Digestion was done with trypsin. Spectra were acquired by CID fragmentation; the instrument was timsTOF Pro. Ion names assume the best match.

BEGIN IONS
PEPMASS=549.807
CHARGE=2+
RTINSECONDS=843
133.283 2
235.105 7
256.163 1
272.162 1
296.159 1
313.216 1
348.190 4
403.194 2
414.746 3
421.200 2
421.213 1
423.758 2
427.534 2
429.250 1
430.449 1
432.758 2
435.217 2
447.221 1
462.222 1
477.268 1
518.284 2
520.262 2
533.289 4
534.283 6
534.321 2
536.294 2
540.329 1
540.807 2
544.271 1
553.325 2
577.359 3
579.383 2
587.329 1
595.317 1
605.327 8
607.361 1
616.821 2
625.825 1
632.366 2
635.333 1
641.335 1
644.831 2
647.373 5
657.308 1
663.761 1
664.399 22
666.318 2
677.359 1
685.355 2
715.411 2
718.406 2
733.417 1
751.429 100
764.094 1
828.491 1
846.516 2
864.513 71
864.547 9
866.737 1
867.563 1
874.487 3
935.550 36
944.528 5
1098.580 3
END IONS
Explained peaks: {"577.359": "y5", "664.399": "y6", "751.429": "y7", "864.513": "y8", "432.758": "y8^2", "935.550": "y9", "235.105": "b2", "348.190": "b3", "435.217": "b4", "647.373": "y6-NH3", "733.417": "y7-H2O", "423.758": "y8-H2O^2", "540.807": "parent-H2O^2"}
Best hit: YAISSFVIAK (98%)
PTMs: none
Cleavages seen: 5 of 9
Observed mass: 1097.599 Da
Order not shown by the fragments: F6-K10